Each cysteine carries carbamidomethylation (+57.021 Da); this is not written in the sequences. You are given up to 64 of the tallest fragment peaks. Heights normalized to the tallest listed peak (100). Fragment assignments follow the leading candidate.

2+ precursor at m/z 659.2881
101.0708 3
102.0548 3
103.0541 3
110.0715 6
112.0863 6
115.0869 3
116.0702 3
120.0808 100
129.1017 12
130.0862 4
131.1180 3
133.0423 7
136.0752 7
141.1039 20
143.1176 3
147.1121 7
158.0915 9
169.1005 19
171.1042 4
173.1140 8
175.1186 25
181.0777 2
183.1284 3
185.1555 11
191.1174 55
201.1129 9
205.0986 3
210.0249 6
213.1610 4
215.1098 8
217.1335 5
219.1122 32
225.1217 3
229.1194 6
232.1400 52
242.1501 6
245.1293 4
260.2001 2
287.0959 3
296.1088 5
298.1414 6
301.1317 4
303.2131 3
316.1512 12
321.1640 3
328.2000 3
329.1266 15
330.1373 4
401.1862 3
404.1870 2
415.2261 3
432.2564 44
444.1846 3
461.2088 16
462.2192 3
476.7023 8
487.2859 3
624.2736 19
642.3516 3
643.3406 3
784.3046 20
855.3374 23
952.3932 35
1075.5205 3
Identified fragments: 112.0863 imm R-NH3 | 120.0808 imm F | 133.0423 imm C(cam) | 136.0752 imm Y | 158.0915 y1-NH3 | 175.1186 y1 | 191.1174 a2 | 217.1335 int(FP-CO) | 219.1122 b2 | 232.1400 y2 | 245.1293 int(FP) | 287.0959 int(GGDG) | 329.1266 int(PAC) | 330.1373 y3-NH3 | 404.1870 y4 | 444.1846 y5-NH3 | 461.2088 y5 | 476.7023 y9 2+ | 624.2736 y6 | 784.3046 y7 | 855.3374 y8 | 952.3932 y9
Rank 1: AFFPACYGGDGR
Posterior probability: 0.99
Modifications: only the fixed ones
Elemental formula: C59H80N16O17S
Calculated monoisotopic mass: 1316.5608 Da
Matched intensity: 63%
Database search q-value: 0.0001
Protein: Vesicular inhibitory amino acid transporter (Slc32a1, O35633)
Position in protein: 416-427

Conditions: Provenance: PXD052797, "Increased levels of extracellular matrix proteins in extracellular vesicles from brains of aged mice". Sample species: Mus musculus. Sample conditions: strain: C57BL/6J; material: brain extracellular vesicles. The protease used was trypsin. Instrument of acquisition: Q Exactive HF.